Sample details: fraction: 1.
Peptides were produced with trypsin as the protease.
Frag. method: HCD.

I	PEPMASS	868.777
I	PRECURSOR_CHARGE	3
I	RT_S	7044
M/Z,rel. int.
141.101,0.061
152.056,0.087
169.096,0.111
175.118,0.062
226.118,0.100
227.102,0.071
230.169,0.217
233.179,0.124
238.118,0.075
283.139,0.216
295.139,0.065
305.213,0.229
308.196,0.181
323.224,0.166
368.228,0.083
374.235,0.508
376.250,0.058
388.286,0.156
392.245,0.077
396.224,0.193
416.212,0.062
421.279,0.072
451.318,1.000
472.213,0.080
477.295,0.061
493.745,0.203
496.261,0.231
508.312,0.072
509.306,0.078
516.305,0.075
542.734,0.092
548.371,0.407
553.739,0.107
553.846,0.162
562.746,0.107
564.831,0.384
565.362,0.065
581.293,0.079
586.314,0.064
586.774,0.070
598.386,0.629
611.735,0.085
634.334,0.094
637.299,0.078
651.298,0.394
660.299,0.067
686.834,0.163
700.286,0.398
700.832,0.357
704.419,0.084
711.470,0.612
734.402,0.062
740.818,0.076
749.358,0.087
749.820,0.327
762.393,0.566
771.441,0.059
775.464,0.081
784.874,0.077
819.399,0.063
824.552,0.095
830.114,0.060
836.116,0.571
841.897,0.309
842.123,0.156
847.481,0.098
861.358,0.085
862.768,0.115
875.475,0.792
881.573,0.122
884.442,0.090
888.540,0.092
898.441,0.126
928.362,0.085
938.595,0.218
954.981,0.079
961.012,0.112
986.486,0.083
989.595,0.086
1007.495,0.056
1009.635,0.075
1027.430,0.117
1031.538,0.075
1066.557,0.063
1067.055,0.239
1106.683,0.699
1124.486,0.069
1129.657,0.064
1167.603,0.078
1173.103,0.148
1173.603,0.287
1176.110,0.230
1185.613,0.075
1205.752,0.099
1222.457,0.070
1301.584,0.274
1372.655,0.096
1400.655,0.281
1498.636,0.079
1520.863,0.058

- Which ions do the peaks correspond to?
  y1 451.318, y2 598.386, y3 711.470, y4 824.552, y5 881.573, y6 938.595, y7 1009.635, y8 1106.683, y8^2+ 553.846, y9 1205.752, y12 1520.863, y15^2+ 961.012, y17^2+ 1067.055, b1 472.213, b6^2+ 542.734, b9^2+ 700.286, b10 1498.636, b10^2+ 749.820, b3-H3PO4 586.314, b6-H3PO4 986.486, b6-H3PO4^2+ 493.745, b8-H3PO4^2+ 586.774, b9-H3PO4 1301.584, b9-H3PO4^2+ 651.298, b10-H3PO4 1400.655, b10-H3PO4^2+ 700.832, b10-H2O^2+ 740.818, b11-H3PO4^2+ 749.358, b12-H3PO4^2+ 784.874, b14-H3PO4^2+ 841.897, b15-H3PO4^2+ 898.441, b16-H3PO4^2+ 954.981, prec-H3PO4^3+ 836.116, prec-H2O^3+ 862.768, internal PA-CO 141.101, internal PA 169.096, internal PAG 226.118, internal PAGG 283.139, internal PAGGI 396.224, internal PAGGIL 509.306, intact tag 305.213

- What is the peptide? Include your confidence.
    [TMTpro]-S[Phospho]PDREDGEEVPAGGILFK[TMTpro]	almost certain

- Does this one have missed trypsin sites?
  Cleavage did not occur after R4; the total is 1.